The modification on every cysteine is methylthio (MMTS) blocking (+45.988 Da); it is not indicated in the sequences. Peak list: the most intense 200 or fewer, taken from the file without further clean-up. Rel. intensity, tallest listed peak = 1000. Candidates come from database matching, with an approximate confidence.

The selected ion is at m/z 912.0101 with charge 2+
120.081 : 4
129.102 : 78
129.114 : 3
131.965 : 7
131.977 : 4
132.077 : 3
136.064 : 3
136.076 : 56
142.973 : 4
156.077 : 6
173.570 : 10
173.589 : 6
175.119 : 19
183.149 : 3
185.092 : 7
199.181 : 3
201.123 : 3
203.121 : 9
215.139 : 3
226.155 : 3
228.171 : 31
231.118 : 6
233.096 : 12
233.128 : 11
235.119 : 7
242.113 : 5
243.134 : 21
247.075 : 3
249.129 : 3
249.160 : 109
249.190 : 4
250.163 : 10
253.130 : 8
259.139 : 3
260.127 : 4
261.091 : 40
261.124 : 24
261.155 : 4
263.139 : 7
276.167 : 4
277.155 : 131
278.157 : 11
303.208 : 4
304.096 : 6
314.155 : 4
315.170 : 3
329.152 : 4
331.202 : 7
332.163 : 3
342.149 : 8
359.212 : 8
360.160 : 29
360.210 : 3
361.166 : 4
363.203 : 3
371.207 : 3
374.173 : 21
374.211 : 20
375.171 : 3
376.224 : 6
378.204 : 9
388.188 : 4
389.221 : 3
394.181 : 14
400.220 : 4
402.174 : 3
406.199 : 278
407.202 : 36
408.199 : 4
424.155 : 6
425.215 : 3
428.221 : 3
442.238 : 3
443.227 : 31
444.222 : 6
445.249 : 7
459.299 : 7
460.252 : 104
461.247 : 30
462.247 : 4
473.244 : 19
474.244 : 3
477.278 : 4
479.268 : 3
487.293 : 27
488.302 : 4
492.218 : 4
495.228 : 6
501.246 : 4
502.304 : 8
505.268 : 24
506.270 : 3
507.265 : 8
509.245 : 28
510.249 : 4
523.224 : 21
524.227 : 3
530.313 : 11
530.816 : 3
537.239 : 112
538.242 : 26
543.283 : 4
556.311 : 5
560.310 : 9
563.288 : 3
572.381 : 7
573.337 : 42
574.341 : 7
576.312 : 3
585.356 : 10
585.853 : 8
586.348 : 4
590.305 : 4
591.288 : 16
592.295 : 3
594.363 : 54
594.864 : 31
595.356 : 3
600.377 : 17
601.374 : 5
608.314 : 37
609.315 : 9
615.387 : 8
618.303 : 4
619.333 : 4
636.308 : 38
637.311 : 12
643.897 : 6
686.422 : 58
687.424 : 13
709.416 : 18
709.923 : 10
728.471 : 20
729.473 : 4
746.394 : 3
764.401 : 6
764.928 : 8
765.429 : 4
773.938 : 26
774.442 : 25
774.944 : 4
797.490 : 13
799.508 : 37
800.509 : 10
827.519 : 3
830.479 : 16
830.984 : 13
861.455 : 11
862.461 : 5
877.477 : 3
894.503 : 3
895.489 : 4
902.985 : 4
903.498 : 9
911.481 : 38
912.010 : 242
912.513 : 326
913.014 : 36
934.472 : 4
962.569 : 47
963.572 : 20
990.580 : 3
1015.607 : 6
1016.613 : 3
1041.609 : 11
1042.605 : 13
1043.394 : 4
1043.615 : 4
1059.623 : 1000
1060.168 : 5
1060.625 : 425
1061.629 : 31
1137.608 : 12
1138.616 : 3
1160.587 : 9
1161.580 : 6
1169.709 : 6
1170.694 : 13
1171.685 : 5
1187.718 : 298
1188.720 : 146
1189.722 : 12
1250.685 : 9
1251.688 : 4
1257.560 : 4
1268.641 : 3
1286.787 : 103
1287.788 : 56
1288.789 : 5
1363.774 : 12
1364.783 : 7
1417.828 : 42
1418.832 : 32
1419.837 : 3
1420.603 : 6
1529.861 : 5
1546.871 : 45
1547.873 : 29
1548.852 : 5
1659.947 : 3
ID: YLEMVKPYILLPSTR, confident, 99%
Mods: none
Precursor mass error: -0.3 ppm
Bonds covered: 14 of 14
Source protein: Secretoglobin, family 2A, member 2 (Scgb2a2, J3KMP9)
Protein positions: 44-58
Organism: Mus musculus
Neutral mass: 1822.006 Da
Residues the ladder does not order: none
Explained peaks:
* 1059.623 = y9
* 1060.625 = y9 isotope
* 912.513 = p++ isotope
* 1187.718 = y10
* 406.199 = b3
* 912.010 = p++
* 1188.720 = y10 isotope
* 277.155 = b2
* 537.239 = b4
* 249.160 = a2
* 460.252 = y4
* 1286.787 = y11
* 686.422 = y6
* 136.076 = imm Y
* 1287.788 = y11 isotope
* 594.363 = y10++
* 962.569 = y8
* 1546.871 = y13
* 1417.828 = y12
* 573.337 = y5
* 261.091 = EM internal
* 636.308 = b5
* 608.314 = a5
* 799.508 = y7
* 407.202 = b3 isotope
* 913.014 = p++ 2nd isotope
* 1418.832 = y12 isotope
* 443.227 = y4-NH3
* 594.864 = y10++ isotope
* 228.171 = VK internal
* 1061.629 = y9 2nd isotope
* 360.160 = EMV internal
* 1547.873 = y13 isotope
* 509.245 = a4
* 487.293 = PYIL internal
* 773.938 = y13++
* 538.242 = b4 isotope
* 774.442 = y13++ isotope
* 261.124 = PY internal
* 243.134 = LE internal
* 374.173 = LEM internal
* 374.211 = PYI internal
* 963.572 = y8 isotope
* 473.244 = LEMV internal
* 175.119 = y1
* 709.416 = y12++
* 600.377 = PYILL internal
* 830.479 = y14++
* 830.984 = y14++ isotope
* 1042.605 = y9-NH3
* 1170.694 = y10-NH3
* 687.424 = y6 isotope
* 637.311 = b5 isotope
* 1363.774 = b11
* 1189.722 = y10 2nd isotope
* 1137.608 = b9
* 233.096 = EM-CO internal
* 530.313 = y9++
* 233.128 = PY-CO internal
* 861.455 = b7
* 278.157 = b2 isotope
* 1041.609 = y9-H2O
* 800.509 = y7 isotope
* 585.356 = y10-H2O++
* 709.923 = y12++ isotope
* 250.163 = a2 isotope
* 1250.685 = b10
* 378.204 = a3
* 903.498 = p-NH3++
* 609.315 = a5 isotope
* 203.121 = MV-CO internal
* 359.212 = MVK internal
* 342.149 = EMV-H2O internal
* 764.928 = y13-H2O++
* 502.304 = KPYI internal
* 585.853 = y10-H2O++ isotope
* 574.341 = y5 isotope
* 185.092 = PS internal
* 1364.783 = b11 isotope
* 1169.709 = y10-H2O
* 764.401 = b6
* 231.118 = MV internal
* 643.897 = y11++
* 556.311 = y5-NH3
* 862.461 = b7 isotope
* 1529.861 = b13-H2O
* 1288.789 = y11 2nd isotope
* 510.249 = a4 isotope
* 361.166 = EMV internal isotope
* 1251.688 = b10 isotope
* 1043.615 = y9-NH3 isotope
* 774.944 = y13++ 2nd isotope
* 618.303 = b5-H2O
* 388.188 = b3-H2O
* 765.429 = y13-H2O++ isotope
* 276.167 = y2
* 1138.616 = b9 isotope
* 226.155 = KP internal
* 363.203 = y3
* 215.139 = LE-CO internal
* 530.816 = y9++ isotope
* 129.114 = imm R
* 746.394 = b6-H2O
* 442.238 = y4-H2O
* 389.221 = KPY internal
* 1419.837 = y12 2nd isotope
* 259.139 = y2-NH3
* 1659.947 = y14
* 474.244 = LEMV internal isotope

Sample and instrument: The sample analysed here came from Mus musculus. The sample: material: lacrimal gland; strain: BALB/c; health: healthy control; time: 38 weeks of age; extract: urea lysate, S-Trap tryptic digest. Digestion of the proteins employed trypsin. Note that the data were acquired on Orbitrap Fusion ETD with HCD fragmentation.